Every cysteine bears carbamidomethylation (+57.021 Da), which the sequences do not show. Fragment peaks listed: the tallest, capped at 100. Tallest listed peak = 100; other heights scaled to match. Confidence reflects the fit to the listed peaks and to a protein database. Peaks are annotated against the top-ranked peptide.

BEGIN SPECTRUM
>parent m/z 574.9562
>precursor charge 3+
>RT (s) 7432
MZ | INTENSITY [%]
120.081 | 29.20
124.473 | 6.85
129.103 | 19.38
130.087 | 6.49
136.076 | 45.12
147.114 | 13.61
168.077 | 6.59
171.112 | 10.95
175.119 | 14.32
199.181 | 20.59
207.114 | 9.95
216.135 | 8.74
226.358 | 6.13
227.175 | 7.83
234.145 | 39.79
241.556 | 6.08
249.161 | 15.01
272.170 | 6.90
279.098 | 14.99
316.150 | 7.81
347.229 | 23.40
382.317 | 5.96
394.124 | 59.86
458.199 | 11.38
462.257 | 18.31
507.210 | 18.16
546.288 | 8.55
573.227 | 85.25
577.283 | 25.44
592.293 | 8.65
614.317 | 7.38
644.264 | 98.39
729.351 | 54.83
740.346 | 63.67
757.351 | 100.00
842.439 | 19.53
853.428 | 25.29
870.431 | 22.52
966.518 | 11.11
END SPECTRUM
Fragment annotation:
- 129.103: y1-H2O
- 130.087: y1-NH3
- 136.076: imm Y
- 147.114: y1
- 199.181: int LI-CO
- 216.135: y2-H2O
- 227.175: int LI
- 234.145: y2
- 279.098: int YD
- 316.150: int DLS
- 347.229: y3
- 394.124: int YDD
- 458.199: b4
- 462.257: y4
- 507.210: int IYDD
- 573.227: b5
- 577.283: y5
- 644.264: b6
- 729.351: a7
- 740.346: y6
- 757.351: b7
- 842.439: a8
- 853.428: y7
- 870.431: b8
- 966.518: y8
Candidate: DRGEDALIIYDDLSK 99%
Theoretical neutral mass: 1721.8472 Da; Error: -0.2 ppm; Share of listed intensity explained: 85%; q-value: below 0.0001; Taxon: Proteus mirabilis; Measured neutral mass: 1721.847 Da

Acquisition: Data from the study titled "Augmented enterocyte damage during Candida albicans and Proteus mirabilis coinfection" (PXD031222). Species listed for the study: Candida albicans and Proteus mirabilis HI4320. Sample conditions: strain: HI4320; medium: KBM cell culture medium; treatment: none (unconditioned medium); time: 5 h. Enzyme: trypsin. Analysis was carried out on Q Exactive HF.